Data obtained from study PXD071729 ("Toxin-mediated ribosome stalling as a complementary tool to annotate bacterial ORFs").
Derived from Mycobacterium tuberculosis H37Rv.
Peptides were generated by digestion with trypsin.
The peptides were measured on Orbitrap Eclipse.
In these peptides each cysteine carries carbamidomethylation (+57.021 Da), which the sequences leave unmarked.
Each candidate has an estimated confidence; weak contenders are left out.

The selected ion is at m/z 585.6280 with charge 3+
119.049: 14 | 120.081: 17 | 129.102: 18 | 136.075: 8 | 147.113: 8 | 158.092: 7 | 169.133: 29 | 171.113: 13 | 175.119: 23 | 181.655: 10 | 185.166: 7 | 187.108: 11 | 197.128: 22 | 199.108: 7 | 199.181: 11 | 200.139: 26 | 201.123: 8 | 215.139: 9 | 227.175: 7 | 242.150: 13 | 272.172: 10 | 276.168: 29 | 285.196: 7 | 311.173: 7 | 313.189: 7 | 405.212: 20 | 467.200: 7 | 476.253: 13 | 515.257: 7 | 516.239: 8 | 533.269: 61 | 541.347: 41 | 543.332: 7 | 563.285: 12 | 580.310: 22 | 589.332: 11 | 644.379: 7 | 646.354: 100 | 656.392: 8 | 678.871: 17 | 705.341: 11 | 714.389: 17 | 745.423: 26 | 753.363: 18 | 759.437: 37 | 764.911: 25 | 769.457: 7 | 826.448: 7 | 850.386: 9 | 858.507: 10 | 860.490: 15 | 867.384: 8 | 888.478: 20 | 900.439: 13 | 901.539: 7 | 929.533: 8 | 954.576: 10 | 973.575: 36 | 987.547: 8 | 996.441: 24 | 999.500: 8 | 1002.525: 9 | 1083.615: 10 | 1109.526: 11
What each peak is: 175.119 = y_1, 533.269 = y_4, 646.354 = y_5, 759.437 = y_6, 888.478 = y_7, 1002.525 = y_8, 276.168 = b_2, 405.212 = b_3, 476.253 = b_4, 563.285 = b_5, 753.363 = b_6, 996.441 = b_8, 1109.526 = b_9, 158.092 = y_1-17, 515.257 = y_4-18, 516.239 = y_4-17, 850.386 = b_7-17, 199.181 = int. LL-28, 227.175 = int. LL, 242.150 = int. LQ, 120.081 = F immonium
Hits:
1. KFEASW(kyn)NELLQETR, probability 90%
Modifications: oxidation to kynurenine on W6
Chemical formula: C77H119N21O26
Monoisotopic mass: 1753.8635 Da
Intensity explained: 45%
Bonds covered: 10 of 13
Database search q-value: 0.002
Observed mass: 1753.862 Da
Order taken from the database: K1-F2, Q11-T13